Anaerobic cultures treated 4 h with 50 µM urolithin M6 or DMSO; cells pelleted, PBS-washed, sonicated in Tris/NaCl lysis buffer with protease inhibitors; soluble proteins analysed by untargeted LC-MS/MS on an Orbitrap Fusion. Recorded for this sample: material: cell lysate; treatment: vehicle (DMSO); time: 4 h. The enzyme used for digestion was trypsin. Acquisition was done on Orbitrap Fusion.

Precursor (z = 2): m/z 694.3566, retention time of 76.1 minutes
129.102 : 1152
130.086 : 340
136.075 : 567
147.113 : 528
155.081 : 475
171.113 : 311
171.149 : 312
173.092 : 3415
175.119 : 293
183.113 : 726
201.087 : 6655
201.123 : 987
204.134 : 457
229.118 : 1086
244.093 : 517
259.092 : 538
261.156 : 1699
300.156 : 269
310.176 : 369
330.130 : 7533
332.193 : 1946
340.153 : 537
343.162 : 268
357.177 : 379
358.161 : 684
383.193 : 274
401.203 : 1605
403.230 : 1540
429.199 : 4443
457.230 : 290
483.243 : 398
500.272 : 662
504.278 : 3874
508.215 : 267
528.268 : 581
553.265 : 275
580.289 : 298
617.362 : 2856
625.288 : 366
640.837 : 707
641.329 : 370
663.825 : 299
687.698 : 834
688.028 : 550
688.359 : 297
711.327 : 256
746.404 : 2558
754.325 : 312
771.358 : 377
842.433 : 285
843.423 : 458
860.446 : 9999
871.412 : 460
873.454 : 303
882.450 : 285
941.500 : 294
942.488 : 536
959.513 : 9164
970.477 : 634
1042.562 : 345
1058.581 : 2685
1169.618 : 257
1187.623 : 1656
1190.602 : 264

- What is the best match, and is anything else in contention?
  AEEVVNEITAAGGK
Posterior probability: 99%
Other candidates: none

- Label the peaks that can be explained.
  - y9, 860.446
- y10, 959.513
- b3, 330.130
- b2, 201.087
- b4, 429.199
- y6, 504.278
- a2, 173.092
- y7, 617.362
- y11, 1058.581
- y8, 746.404
- y4, 332.193
- y3, 261.156
- y12, 1187.623
- a4, 401.203
- y5, 403.230
- y1-H2O, 129.102
- int EV, 229.118
- int EV-CO, 201.123
- int EEV, 358.161
- a5, 500.272
- b5, 528.268
- int EE, 259.092
- y10-NH3, 942.488
- y1, 147.113
- int NE, 244.093
- y9-NH3, 843.423
- y2, 204.134
- int NEI, 357.177
- b7, 771.358
- b6-NH3, 625.288
- y1-NH3, 130.086
- b7-NH3, 754.325
- y10-H2O, 941.500
- int EEVV, 457.230
- y9-H2O, 842.433
- int VNE, 343.162
- y12-H2O, 1169.618

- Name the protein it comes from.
  3-oxoacyl-[acyl-carrier-protein] reductase (fabG, C0CVZ2, [Clostridium] asparagiforme), residues 42 to 55.

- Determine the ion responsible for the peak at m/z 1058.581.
  The signal at m/z 1058.581 is annotated y11: the last 11 residues (VVNEITAAGGK), charge 1+.

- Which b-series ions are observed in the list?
  b2, b3, b4, b5 and b7.